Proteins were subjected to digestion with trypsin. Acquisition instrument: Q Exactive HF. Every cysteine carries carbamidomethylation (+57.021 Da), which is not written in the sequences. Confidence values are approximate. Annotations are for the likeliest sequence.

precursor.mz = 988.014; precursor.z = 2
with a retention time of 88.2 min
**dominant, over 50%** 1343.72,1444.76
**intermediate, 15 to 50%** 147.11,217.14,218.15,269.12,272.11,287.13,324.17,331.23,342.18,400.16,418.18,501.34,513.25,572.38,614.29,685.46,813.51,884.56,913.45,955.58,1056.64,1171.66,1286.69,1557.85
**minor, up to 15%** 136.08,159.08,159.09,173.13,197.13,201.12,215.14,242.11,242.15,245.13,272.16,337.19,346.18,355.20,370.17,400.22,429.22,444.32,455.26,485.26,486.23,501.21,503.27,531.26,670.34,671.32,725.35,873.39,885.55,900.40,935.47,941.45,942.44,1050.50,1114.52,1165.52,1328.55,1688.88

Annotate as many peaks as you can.
ion	m/z
y1 +K	147.11
y2 +A	218.15
y3 +L	331.23
y4 +I	444.32
y5 +G	501.34
y6 +A	572.38
y7 +L	685.46
y8 +Q	813.51
y9 +A	884.56
y10 +A	955.58
y11 +T	1056.64
y12 +D	1171.66
y13 +D	1286.69
y14 +G	1343.72
y15 +T	1444.76
y16 +L	1557.85
y17 +M	1688.88
b4	287.13
b5 +M	418.18
b6 +L	531.26
y2-NH3	201.12
b4-H2O	269.12
b5-H2O	400.16
b6-H2O	513.25
b7-H2O	614.29
b8-H2O	671.32
a6	503.27
internal GT	159.08
internal LT-H2O	197.13
internal LT	215.14
internal ML-CO	217.14
internal QL	242.15
internal ML	245.13
internal LTG	272.16
internal TML	346.18

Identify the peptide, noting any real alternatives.
1) GAGTMLTGDDTAAQLAGILAK: 99%